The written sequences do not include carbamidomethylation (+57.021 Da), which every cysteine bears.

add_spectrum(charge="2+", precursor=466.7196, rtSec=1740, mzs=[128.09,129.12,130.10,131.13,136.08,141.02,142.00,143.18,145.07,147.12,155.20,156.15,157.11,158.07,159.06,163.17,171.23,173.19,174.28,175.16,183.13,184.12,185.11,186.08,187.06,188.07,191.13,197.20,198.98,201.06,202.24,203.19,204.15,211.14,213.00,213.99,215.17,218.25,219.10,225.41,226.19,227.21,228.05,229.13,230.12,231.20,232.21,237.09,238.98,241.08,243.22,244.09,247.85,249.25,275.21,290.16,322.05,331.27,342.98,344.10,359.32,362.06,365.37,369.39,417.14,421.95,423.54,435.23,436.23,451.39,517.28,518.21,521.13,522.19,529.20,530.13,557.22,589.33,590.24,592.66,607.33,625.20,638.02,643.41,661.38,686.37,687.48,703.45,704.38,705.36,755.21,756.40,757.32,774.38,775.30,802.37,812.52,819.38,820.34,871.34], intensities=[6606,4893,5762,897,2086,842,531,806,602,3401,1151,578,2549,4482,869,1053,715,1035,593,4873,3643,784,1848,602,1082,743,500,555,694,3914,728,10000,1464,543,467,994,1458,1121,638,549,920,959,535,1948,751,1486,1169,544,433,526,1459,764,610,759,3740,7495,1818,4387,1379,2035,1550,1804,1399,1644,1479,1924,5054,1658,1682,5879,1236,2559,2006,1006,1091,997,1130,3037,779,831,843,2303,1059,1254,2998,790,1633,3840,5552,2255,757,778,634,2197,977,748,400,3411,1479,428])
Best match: LDDALDDR [99%]
Modified residues: none; Precursor error: -0.0 ppm; Protein: Oxidoreductase, zinc-binding dehydrogenase family protein (MSMEG_3603, A0QYB8); Position in protein: 136-143; Neutral mass: 931.425 Da; Residues the ladder does not order: L5-D6
Peak annotations: y1-H2O 157.11, y1 175.16, a2 201.06, b2-H2O 211.14, b2 229.13, y2 290.16, b3 344.10, y4 518.21, y5 589.33, y5 M+1 590.24, b6 643.41, y6-H2O 686.37, y6 704.38, y6 M+1 705.36, y7-NH3 802.37, y7 819.38, y7 M+1 820.34

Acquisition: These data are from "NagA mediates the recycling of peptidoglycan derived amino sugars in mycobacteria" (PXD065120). Organism(s): Mycolicibacterium smegmatis. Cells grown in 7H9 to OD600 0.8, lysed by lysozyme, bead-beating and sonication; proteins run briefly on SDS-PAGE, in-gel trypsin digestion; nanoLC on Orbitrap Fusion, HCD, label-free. Conditions of this sample: material: whole cells; medium: Middlebrook 7H9; time: mid-exponential phase (OD600 0.8); genotype: wild type. For digestion, trypsin was used. For these measurements the instrument was Orbitrap Fusion. The fragment scans are low resolution (about ±0.5 m/z).